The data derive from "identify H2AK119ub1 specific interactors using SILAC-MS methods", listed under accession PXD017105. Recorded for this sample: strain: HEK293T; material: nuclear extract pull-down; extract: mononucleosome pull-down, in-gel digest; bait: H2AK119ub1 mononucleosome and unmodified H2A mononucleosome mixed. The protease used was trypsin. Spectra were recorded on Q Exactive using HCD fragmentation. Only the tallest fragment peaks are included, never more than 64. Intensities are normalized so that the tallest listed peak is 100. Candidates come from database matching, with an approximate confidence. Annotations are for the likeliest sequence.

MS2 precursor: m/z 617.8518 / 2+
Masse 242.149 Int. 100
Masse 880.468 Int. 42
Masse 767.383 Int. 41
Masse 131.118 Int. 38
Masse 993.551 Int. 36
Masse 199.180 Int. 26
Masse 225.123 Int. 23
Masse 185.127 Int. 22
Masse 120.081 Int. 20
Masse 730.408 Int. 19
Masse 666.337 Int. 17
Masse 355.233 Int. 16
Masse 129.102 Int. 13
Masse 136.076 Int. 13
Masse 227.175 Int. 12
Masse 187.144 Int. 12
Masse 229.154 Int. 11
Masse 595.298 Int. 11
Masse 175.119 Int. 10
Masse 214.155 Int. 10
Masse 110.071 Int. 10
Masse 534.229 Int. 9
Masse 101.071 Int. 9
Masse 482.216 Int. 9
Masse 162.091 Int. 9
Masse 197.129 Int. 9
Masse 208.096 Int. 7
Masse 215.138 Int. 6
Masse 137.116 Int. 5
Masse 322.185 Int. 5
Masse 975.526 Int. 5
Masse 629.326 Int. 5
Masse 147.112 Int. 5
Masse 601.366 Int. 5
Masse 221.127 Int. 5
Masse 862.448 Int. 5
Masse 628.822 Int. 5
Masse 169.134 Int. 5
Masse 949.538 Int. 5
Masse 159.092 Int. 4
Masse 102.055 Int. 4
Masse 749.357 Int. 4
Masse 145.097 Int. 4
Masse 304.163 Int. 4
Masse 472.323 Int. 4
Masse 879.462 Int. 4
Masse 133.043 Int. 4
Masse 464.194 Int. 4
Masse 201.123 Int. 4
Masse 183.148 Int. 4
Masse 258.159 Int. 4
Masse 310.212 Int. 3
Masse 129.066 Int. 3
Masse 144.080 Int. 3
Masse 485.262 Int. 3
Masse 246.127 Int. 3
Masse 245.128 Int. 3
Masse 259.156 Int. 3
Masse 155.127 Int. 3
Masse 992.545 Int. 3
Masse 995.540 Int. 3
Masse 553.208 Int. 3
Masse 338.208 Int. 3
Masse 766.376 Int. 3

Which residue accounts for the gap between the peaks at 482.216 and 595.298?
The interval measures 113.082 and matches leucine or isoleucine (L/I), residue mass 113.084.

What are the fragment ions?
m/z 185.127: y1
m/z 322.185: y2
m/z 482.216: y3
m/z 595.298: y4
m/z 666.337: y5
m/z 767.383: y6
m/z 880.468: y7
m/z 993.551: y8
m/z 242.149: b2
m/z 355.233: b3
m/z 225.123: b2-NH3
m/z 338.208: b3-NH3
m/z 214.155: a2
m/z 187.144: int(LT-CO)
m/z 197.129: int(LT-H2O)
m/z 199.180: int(IL-CO)
m/z 215.138: int(LT)
m/z 227.175: int(IL)
m/z 101.071: immonium Q
m/z 110.071: immonium H
m/z 133.043: immonium C(cam)

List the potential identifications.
{"LQILTALC[+57.0215]HR[+10.0083]": "99%"}

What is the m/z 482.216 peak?
m/z 482.216 corresponds to y3, i.e. the last 3 residues (CHR), charge 1+.

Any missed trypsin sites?
None were missed.

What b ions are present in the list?
b2 and b3.